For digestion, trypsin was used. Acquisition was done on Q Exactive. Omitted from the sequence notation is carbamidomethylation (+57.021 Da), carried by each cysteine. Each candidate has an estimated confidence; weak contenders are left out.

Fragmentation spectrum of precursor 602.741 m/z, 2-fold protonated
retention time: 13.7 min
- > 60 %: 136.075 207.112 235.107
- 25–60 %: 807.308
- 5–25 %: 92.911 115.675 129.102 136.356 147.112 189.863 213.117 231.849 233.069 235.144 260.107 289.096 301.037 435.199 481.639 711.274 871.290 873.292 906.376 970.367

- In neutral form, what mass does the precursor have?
  From (m/z − 1.00728) × 2 we get 1203.467 Da.

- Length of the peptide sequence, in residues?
  Residues: 9.

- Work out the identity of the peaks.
  129.102 [y(1)-H2O] | 136.075 [imm Y] | 147.112 [y(1)] | 207.112 [a(2)] | 235.107 [b(2)] | 260.107 [int. VC] | 289.096 [int. CQ] | 435.199 [y(3)] | 711.274 [y(5)] | 807.308 [y(6)-CH4SO] | 906.376 [y(7)-CH4SO] | 970.367 [y(7)]

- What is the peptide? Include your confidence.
  AYVCEM[+15.9949]CQK, probability 0.99

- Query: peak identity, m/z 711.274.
  The ion y(5) gives the peak at m/z 711.274; it corresponds to the last 5 residues (EMCQK), charge 1+.

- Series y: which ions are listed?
  y1, y3, y5 and y7.

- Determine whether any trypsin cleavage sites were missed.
  None were missed.